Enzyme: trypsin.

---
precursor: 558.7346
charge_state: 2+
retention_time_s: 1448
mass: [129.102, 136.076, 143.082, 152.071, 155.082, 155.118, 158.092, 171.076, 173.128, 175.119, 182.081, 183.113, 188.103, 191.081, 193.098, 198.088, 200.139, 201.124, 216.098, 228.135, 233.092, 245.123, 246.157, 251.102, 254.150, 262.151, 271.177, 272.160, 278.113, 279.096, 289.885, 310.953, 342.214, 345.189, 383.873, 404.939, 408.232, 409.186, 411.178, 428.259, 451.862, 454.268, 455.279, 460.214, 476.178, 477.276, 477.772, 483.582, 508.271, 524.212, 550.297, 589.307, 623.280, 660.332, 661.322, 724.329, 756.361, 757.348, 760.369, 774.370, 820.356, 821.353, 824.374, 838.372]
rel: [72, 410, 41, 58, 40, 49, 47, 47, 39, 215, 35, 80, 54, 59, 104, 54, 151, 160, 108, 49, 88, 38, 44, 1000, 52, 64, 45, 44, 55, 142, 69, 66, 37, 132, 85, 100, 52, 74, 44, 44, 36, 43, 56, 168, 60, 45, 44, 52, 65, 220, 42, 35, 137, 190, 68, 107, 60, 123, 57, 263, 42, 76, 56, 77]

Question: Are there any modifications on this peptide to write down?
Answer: Yes, it carries oxidation on M7.

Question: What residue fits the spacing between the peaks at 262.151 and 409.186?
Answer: The observed gap, 147.035, agrees with the residue mass of methionine (M) with oxidation, 147.035.

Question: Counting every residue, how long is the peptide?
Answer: Peptide length = 9 residues.

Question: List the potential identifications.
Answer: {"DYNTVDM[Oxidation]SR": "near certain, 99%"}

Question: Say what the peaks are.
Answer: 175.119 [y1], 262.151 [y2], 409.186 [y3], 524.212 [y4], 623.280 [y5], 724.329 [y6], 838.372 [y7], 279.096 [b2], 158.092 [y1-17], 245.123 [y2-17], 345.189 [y3-64], 460.214 [y4-64], 660.332 [y6-64], 774.370 [y7-64], 820.356 [y7-18], 821.353 [y7-17], 411.178 [y7-17^2], 476.178 [b4-18], 251.102 [a2], 173.128 [int. TV-28], 183.113 [int. TV-18], 188.103 [int. NT-28], 198.088 [int. NT-18], 201.124 [int. TV], 216.098 [int. NT], 278.113 [int. YN], 136.076 [imm(Y)]

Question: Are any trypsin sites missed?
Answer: Zero missed sites.

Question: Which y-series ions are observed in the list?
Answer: y1, y2, y3, y4, y5, y6 and y7.